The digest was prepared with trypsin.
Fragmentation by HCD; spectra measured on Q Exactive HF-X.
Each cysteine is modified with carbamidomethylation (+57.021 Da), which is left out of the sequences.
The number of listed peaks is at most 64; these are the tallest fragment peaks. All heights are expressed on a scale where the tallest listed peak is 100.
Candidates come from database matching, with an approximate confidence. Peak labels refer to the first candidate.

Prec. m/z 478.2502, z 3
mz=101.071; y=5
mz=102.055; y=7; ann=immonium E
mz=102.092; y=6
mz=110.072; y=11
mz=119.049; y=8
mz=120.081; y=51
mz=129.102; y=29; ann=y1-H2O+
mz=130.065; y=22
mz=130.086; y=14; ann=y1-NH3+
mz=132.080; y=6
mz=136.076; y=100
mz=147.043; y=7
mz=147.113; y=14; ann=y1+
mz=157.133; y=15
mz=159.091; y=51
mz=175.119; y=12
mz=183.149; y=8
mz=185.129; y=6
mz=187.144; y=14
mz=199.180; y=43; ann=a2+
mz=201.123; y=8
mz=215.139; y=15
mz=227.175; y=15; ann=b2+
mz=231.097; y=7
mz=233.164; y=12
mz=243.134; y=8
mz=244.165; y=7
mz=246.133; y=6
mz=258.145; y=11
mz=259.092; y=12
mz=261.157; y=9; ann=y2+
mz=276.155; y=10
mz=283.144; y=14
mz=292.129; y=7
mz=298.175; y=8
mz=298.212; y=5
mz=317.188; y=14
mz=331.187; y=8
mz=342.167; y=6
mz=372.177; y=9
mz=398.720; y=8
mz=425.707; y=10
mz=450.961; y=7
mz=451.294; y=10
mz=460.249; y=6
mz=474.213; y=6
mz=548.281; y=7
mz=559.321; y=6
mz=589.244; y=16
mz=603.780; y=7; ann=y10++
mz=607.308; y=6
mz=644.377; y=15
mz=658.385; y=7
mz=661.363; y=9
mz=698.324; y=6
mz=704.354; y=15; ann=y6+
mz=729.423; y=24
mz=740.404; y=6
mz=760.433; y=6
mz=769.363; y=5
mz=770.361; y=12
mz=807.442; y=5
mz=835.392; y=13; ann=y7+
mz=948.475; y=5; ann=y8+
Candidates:
#1 LLEEIMGEKENK [high]
Mods: none
Calculated monoisotopic mass: 1431.7279 Da
Explained intensity: 21%
Measured neutral mass: 1431.729 Da